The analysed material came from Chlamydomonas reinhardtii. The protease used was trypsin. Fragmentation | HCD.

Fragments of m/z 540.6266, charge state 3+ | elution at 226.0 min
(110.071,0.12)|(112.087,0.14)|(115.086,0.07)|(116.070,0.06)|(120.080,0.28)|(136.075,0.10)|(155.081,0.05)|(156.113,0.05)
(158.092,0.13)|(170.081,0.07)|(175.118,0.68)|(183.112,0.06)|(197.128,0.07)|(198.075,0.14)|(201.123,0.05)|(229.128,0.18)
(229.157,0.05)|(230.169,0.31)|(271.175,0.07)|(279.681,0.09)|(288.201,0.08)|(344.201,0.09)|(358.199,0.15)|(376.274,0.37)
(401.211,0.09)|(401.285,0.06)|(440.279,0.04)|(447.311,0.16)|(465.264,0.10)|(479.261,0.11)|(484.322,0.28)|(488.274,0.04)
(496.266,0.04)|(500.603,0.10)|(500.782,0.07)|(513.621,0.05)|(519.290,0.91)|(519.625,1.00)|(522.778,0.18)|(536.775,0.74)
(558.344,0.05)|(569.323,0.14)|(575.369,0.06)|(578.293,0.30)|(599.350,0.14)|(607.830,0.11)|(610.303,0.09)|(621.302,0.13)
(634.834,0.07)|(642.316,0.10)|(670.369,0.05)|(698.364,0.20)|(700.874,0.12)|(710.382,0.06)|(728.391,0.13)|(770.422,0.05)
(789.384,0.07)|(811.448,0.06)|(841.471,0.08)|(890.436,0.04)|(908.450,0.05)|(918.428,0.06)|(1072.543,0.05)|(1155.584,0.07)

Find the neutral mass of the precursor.
1618.858 Da; that is (m/z − 1.00728) times 3.

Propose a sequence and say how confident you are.
[TMT6plex]-AREELEDM[Oxidation]ILR
Match probability: 99%

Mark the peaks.
519.625: parent-CH4SO+++ isotope
519.290: parent-CH4SO+++
536.775: b7++
175.118: y1
230.169: cleaved tag
484.322: y4-CH4SO
698.364: b4-NH3
358.199: b4++
112.087: immonium R-NH3
599.350: y5-CH4SO
569.323: b3-NH3
728.391: y6-CH4SO
158.092: y1-NH3
479.261: b6++
288.201: y2
841.471: y7-CH4SO
1155.584: b8-CH4SO
271.175: y2-NH3
401.285: y3
811.448: b5-NH3
1072.543: b7
229.157: b2++
440.279: b2-NH3

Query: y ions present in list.
y1, y2 and y3.

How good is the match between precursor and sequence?
Taking 540.6257 as the calculated m/z, the error equals +1.7 ppm.

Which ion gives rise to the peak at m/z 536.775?
The peak at m/z 536.775 belongs to b7++, i.e. the first 7 residues (AREELED), charge 2+.

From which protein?
Uncharacterized protein (CHLRE_10g424000v5, A0A2K3D9D7), residues 405 to 415.